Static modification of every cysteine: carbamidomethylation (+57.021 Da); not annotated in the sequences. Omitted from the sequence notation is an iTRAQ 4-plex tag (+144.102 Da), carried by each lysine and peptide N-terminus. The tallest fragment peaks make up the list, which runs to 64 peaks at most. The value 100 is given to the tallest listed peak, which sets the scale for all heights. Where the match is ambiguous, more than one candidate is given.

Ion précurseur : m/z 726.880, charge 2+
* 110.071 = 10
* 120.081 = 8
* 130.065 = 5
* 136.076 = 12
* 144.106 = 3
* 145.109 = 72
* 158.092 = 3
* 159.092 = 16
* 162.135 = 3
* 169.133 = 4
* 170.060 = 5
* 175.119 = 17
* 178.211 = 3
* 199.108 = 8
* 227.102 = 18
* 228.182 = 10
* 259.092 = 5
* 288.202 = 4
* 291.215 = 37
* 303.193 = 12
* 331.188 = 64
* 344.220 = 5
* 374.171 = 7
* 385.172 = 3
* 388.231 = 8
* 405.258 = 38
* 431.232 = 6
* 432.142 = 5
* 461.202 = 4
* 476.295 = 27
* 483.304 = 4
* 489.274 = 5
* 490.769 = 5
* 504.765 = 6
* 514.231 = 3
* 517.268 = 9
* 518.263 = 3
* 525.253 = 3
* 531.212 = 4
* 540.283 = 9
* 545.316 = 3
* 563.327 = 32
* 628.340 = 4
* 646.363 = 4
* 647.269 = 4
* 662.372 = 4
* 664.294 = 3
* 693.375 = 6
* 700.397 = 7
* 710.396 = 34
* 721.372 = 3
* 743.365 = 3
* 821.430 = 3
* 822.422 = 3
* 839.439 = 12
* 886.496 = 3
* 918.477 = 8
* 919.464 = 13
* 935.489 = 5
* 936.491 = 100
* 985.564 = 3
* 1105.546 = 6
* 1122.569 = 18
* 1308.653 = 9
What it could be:
- WWPEFSANK	0.99
Mods: only the fixed ones | Explained intensity: 75% | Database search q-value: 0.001 | Source protein: Peroxisomal acyl-coenzyme A oxidase 3 (Acox3, Q9EPL9) | Protein's organism: Mus musculus | Neutral mass: 1451.745 Da | Residues whose order the peaks leave open: none
Peak identities:
* 110.071 = 10 [unassigned]
* 120.081 = 8 [immonium F]
* 130.065 = 5 [unassigned]
* 136.076 = 12 [unassigned]
* 144.106 = 3 [unassigned]
* 145.109 = 72 [intact tag]
* 158.092 = 3 [unassigned]
* 159.092 = 16 [immonium W]
* 162.135 = 3 [unassigned]
* 169.133 = 4 [unassigned]
* 170.060 = 5 [unassigned]
* 175.119 = 17 [unassigned]
* 178.211 = 3 [unassigned]
* 199.108 = 8 [int(PE-CO)]
* 227.102 = 18 [int(PE)]
* 228.182 = 10 [unassigned]
* 259.092 = 5 [unassigned]
* 288.202 = 4 [unassigned]
* 291.215 = 37 [y1]
* 303.193 = 12 [a1]
* 331.188 = 64 [b1]
* 344.220 = 5 [unassigned]
* 374.171 = 7 [int(PEF)]
* 385.172 = 3 [unassigned]
* 388.231 = 8 [y2-NH3]
* 405.258 = 38 [y2]
* 431.232 = 6 [unassigned]
* 432.142 = 5 [unassigned]
* 461.202 = 4 [int(PEFS)]
* 476.295 = 27 [y3]
* 483.304 = 4 [unassigned]
* 489.274 = 5 [a2]
* 490.769 = 5 [unassigned]
* 504.765 = 6 [unassigned]
* 514.231 = 3 [unassigned]
* 517.268 = 9 [b2]
* 518.263 = 3 [unassigned]
* 525.253 = 3 [unassigned]
* 531.212 = 4 [unassigned]
* 540.283 = 9 [unassigned]
* 545.316 = 3 [y4-H2O]
* 563.327 = 32 [y4]
* 628.340 = 4 [unassigned]
* 646.363 = 4 [unassigned]
* 647.269 = 4 [unassigned]
* 662.372 = 4 [unassigned]
* 664.294 = 3 [unassigned]
* 693.375 = 6 [y5-NH3]
* 700.397 = 7 [unassigned]
* 710.396 = 34 [y5]
* 721.372 = 3 [unassigned]
* 743.365 = 3 [b4]
* 821.430 = 3 [y6-H2O]
* 822.422 = 3 [unassigned]
* 839.439 = 12 [y6]
* 886.496 = 3 [unassigned]
* 918.477 = 8 [y7-H2O]
* 919.464 = 13 [y7-NH3]
* 935.489 = 5 [unassigned]
* 936.491 = 100 [y7]
* 985.564 = 3 [unassigned]
* 1105.546 = 6 [y8-NH3]
* 1122.569 = 18 [y8]
* 1308.653 = 9 [unassigned]

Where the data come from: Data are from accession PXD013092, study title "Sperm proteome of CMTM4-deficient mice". Sample source (organism): Mus musculus. Sample conditions: material: sperm; itraq mix: Cmtm4 knockout and wild type. Digestion: trypsin. MS/MS acquired on Q Exactive.